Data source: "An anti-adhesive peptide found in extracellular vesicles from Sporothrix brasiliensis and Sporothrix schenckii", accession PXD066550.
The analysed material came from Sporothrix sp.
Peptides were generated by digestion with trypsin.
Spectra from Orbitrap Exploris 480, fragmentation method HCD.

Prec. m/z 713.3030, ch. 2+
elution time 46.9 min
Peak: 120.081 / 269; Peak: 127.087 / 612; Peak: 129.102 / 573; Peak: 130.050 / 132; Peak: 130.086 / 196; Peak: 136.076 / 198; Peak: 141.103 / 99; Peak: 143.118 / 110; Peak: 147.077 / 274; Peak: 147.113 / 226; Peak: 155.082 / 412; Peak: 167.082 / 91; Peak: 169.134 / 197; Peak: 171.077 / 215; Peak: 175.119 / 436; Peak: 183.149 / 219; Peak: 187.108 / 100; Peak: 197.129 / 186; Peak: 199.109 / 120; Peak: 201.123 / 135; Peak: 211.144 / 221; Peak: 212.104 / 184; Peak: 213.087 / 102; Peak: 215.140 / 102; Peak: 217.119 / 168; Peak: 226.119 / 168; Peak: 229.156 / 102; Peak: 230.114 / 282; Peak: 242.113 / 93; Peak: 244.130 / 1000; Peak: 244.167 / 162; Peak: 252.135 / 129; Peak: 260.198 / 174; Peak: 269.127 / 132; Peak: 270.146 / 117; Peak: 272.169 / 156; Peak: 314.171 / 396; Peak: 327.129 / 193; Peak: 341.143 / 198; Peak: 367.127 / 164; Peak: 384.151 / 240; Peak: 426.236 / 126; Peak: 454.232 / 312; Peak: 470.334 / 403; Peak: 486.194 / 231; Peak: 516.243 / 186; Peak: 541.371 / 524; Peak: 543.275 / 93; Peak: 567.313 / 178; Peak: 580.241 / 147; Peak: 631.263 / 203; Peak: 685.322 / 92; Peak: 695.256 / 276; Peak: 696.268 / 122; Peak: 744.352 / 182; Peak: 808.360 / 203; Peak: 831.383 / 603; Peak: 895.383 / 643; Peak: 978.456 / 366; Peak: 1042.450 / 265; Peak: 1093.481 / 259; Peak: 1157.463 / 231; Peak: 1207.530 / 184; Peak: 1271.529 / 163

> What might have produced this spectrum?
GPNDFSLDEM(ox)ER [0.99]

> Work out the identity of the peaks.
y1 175.119
y4 580.241
y6 808.360
y7 895.383
y8 1042.450
y10 1271.529
b2 155.082
b3 269.127
b4 384.151
y4-CH4SO 516.243
y6-CH4SO 744.352
y7-CH4SO 831.383
y8-CH4SO 978.456
y9-CH4SO 1093.481
y10-CH4SO 1207.530
b4-NH3 367.127
a2 127.087
int(PND) 327.129
Imm-F 120.081

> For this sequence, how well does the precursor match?
Theoretical m/z 713.3012; mass error +2.6 ppm.